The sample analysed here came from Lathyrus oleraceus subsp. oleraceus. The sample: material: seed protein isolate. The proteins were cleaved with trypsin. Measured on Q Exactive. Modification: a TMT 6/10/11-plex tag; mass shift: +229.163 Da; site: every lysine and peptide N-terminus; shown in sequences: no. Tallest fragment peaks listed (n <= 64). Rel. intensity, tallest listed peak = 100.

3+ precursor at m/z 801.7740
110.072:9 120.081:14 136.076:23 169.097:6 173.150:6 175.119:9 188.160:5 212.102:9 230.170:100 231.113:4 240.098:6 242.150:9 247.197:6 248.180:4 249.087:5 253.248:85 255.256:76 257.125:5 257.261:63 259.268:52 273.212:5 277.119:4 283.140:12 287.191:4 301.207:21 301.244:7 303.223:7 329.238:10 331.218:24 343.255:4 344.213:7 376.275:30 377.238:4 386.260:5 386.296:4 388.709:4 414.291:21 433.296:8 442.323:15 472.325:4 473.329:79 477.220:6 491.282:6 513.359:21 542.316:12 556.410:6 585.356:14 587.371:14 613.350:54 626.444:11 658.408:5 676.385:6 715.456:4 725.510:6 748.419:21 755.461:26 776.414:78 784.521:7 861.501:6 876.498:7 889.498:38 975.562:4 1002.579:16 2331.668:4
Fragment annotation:
m/z 376.275: y1 +K
m/z 473.329: y2 +P
m/z 587.371: y3 +N
m/z 658.408: y4 +A
m/z 755.461: y5 +P
m/z 331.218: b1 +T
m/z 542.316: b3 +PN
m/z 613.350: b4 +A
m/z 776.414: b5 +Y
m/z 889.498: b6 +I
m/z 1002.579: b7 +L
m/z 303.223: a1
m/z 585.356: a4
m/z 748.419: a5
m/z 861.501: a6
m/z 283.140: int PNA
m/z 120.081: imm. F
m/z 136.076: imm. Y
m/z 230.170: cleaved tag
Likeliest peptide: TPNAYILQQFENPANPK
Probability correct: 99%
Modifications: only the fixed ones
Molecular formula: C104[13C]8H173N25[15N]2O31
Calculated monoisotopic mass: 2402.3000 Da
Backbone bonds with an ion: 11 of 16
Observed mass: 2402.300 Da